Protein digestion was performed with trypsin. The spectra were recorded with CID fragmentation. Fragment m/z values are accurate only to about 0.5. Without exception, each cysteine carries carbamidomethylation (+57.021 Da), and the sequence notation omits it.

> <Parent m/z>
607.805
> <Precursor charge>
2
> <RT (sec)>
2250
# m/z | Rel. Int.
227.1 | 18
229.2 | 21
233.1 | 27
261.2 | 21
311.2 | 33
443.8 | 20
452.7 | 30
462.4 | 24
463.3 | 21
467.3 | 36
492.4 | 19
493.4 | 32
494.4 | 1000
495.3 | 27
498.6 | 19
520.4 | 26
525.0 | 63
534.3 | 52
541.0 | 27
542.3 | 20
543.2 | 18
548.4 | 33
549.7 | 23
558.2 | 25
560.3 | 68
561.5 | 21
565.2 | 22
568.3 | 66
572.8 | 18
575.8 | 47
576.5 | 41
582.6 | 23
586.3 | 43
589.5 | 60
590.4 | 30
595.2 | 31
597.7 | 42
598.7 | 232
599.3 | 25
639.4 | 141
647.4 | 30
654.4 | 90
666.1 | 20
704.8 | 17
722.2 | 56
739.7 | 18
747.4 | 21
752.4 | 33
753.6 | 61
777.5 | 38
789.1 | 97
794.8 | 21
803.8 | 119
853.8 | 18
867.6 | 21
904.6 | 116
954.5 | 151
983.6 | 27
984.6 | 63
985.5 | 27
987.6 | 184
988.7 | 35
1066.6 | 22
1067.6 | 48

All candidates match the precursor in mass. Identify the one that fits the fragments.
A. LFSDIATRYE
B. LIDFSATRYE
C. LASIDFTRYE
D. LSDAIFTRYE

Pick A, LFSDIATRYE. Matching the b and y ions to the spectrum gives 15 for A, 13 for B, 8 for C and 8 for D.

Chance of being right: 99%
Ions assigned:
311.2  y2
467.3  y3
568.3  y4
639.4  y5
752.4  y6
867.6  y7
954.5  y8
261.2  b2
463.3  b4
576.5  b5
647.4  b6
904.6  b8
1067.6  b9
548.4  a5
598.7  precursor-H2O++